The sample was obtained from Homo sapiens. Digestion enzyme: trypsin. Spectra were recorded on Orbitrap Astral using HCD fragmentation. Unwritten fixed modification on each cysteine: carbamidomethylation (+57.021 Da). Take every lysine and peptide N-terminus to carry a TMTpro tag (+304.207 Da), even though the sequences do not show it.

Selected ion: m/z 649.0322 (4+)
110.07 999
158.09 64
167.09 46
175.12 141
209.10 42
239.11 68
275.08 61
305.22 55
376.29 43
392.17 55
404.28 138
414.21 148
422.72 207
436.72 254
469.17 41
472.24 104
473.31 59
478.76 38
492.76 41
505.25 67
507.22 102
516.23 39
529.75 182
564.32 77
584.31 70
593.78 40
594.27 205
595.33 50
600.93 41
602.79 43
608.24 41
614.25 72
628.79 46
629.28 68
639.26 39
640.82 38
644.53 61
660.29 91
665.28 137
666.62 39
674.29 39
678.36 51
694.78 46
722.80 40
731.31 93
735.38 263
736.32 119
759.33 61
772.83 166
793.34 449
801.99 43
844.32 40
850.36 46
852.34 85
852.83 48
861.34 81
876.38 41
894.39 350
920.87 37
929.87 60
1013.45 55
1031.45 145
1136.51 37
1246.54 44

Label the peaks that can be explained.
175.12 -> y1 +R; 392.17 -> y3 +GC; 505.25 -> y4 +L; 665.28 -> y5 +C; 736.32 -> y6 +A; 793.34 -> y7 +G; 894.39 -> y8 +T; 1031.45 -> y9 +H; 516.23 -> y9^2+; 1246.54 -> y11 +NT; 861.34 -> y15^2+; 929.87 -> y16^2+ +H; 639.26 -> y17^3+ +G; 404.28 -> b1 +V; 564.32 -> b2 +C; 678.36 -> b3 +N; 735.38 -> b4 +G; 436.72 -> b5^2+ +H; 472.24 -> b6^2+ +A; 529.75 -> b7^2+ +D; 594.27 -> b8^2+ +E; 674.29 -> b9^2+ +C; 731.31 -> b10^2+ +N; 850.36 -> b12^2+ +TH; 600.93 -> b13^3+ +T; 158.09 -> y1-17; 876.38 -> y8-18; 1013.45 -> y9-18; 507.22 -> y9-18^2+; 694.78 -> y12-18^2+; 852.34 -> y15-18^2+; 852.83 -> y15-17^2+; 722.80 -> b10-17^2+; 772.83 -> b11-18^2+; 920.87 -> b14-17^2+; 376.29 -> a1; 644.53 -> prec-18^4+; 209.10 -> int. HA; 239.11 -> int. TH; 275.08 -> int. CN; 110.07 -> immonium H; 305.22 -> tag ion

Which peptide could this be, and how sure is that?
* VCNGHADECNTHTGACLGCR: secure

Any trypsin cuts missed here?
Zero.

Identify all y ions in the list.
y1, y3, y4, y5, y6, y7, y8, y9, y11, y15, y16 and y17.

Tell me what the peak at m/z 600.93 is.
The ion b13^3+ accounts for m/z 600.93: the first 13 residues (VCNGHADECNTHT), charge 3+.